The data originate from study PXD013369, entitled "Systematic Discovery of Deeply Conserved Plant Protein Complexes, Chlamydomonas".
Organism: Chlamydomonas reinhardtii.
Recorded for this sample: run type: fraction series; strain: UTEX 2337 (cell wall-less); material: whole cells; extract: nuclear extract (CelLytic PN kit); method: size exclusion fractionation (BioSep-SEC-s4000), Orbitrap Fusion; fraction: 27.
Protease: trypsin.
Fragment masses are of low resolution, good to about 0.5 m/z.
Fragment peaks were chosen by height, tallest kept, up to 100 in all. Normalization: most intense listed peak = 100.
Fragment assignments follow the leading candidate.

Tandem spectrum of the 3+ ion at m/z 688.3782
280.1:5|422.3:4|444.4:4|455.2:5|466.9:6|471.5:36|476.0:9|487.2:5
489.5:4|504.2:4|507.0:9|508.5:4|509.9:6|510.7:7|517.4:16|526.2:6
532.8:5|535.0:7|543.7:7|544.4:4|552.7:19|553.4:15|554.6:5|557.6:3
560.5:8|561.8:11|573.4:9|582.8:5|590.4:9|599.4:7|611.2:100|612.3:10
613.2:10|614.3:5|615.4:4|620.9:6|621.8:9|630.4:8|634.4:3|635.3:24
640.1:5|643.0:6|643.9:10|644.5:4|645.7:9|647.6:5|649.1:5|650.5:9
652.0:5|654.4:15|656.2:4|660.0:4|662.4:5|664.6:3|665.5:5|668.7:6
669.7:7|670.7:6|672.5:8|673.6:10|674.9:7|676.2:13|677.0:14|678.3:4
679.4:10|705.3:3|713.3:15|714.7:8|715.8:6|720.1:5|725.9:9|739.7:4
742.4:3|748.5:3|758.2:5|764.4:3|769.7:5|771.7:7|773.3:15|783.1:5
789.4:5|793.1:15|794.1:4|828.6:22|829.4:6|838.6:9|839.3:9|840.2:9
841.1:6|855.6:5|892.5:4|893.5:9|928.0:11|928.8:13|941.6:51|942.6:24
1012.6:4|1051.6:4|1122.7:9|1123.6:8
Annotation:
ion	m/z
y8	773.3
y10	941.6
y10 2+	471.5
y11	1012.6
y11 2+	507.0
y19 2+	892.5
y20 2+	928.0
b3	280.1
b10 2+	476.0
b11	1051.6
b12	1122.7
b12 2+	561.8
b14 2+	645.7
b11-H2O 2+	517.4
y18 2+ or b18-H2O 2+	828.6
y10 isotope	942.6
b12 isotope	1123.6
Top hit: AHAKPTTTAATAPASAKPAATK
Match probability: 0.90
Mods: none | Share of listed intensity explained: 27% | Cleavages seen: 6 of 21 | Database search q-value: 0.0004 | Source protein: U3 small nucleolar RNA-associated protein 22 (CHLRE_07g332800v5, A0A2K3DK03) | Residues: 311-332 | Measured neutral mass: 2062.113 Da